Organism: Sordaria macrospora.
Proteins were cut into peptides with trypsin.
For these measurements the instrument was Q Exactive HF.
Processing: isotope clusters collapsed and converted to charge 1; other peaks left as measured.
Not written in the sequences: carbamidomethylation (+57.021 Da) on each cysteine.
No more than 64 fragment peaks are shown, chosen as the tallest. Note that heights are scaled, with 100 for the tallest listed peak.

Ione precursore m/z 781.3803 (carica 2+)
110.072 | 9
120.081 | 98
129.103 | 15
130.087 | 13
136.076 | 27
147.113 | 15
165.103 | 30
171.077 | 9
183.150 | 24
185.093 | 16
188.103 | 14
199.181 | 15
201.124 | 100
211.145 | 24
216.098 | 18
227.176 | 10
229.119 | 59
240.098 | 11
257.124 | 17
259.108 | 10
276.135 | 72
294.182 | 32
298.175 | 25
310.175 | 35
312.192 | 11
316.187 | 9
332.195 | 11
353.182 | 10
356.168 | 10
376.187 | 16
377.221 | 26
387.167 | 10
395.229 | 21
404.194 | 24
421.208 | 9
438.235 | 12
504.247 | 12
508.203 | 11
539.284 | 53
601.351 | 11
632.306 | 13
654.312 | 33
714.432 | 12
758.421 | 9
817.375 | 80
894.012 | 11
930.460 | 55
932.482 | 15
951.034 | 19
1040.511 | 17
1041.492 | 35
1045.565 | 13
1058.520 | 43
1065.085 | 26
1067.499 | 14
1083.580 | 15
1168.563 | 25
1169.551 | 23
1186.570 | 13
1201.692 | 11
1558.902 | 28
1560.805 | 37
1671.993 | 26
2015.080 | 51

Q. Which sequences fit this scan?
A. DIFQQIYDTQYK
Confidence: almost certain, 99%

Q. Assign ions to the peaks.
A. a2 at 201.12; imm(F) at 120.08; y6 at 817.38; internal FQ at 276.14; b2 at 229.12; y7 at 930.46; y4 at 539.28; y8 at 1058.52; y2 at 310.18; y8-NH3 at 1041.49; y5 at 654.31; imm(Y) at 136.08; y9-H2O at 1168.56; internal FQQ at 404.19; y9-NH3 at 1169.55; y8-H2O at 1040.51; internal QQ at 257.12; b3 at 376.19; y1-H2O at 129.10; y1 at 147.11; y1-NH3 at 130.09; b5 at 632.31; y9 at 1186.57; y3 at 438.24; b4 at 504.25; internal YDTQ at 508.20; y3-NH3 at 421.21

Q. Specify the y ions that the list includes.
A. y1, y2, y3, y4, y5, y6, y7, y8 and y9.

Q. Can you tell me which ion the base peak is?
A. The m/z 201.124 peak is a2, meaning the first 2 residues (DI), charge 1+, minus CO.